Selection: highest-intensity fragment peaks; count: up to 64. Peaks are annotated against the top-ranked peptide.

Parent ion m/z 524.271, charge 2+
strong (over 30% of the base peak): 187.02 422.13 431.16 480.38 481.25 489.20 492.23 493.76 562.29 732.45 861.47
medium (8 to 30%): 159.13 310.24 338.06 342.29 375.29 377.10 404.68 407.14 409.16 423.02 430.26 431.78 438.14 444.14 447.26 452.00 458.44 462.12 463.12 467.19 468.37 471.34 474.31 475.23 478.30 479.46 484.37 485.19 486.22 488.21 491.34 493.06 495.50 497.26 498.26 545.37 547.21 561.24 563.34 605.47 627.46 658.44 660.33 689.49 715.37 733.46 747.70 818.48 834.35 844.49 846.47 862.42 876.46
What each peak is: y7 = 861.47, y6 = 732.45, y4 = 562.29, y7++ = 431.16, b2 = 187.02, y7 iso1 = 862.42, y6 iso1 = 733.46, b5 = 486.22, a2 = 159.13, y6-NH3 = 715.37, y4 iso1 = 563.34, y3-NH3 = 430.26, y3 = 447.26
Call: SVEGIDKEK[+43.0058] (low) / SVEGIDK[+43.0058]EK (very low)
Measured neutral mass: 1046.527 Da

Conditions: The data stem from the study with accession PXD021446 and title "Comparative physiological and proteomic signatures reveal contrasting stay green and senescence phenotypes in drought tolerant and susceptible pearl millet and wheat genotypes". Species listed for the study: Triticum aestivum and [Pennisetum] glaucum subsp. monodii. SDS/phenol protein extraction, SDS-PAGE pre-fractionation, in-gel trypsin digestion; 1 µg peptides on EASY-Spray C18 50 cm column, 90 min gradient, nESI-MS/MS on LTQ Orbitrap Elite, top-20 CID data-dependent acquisition; NSAF label-free quantification. Experimental condition: extract: total protein, SDS-PAGE pre-fractionated, in-gel tryptic digest. The protease used was trypsin. The measurements used LTQ Orbitrap Elite as the mass spectrometer and CID for fragmentation. The fragment scans are low resolution (about ±0.5 m/z).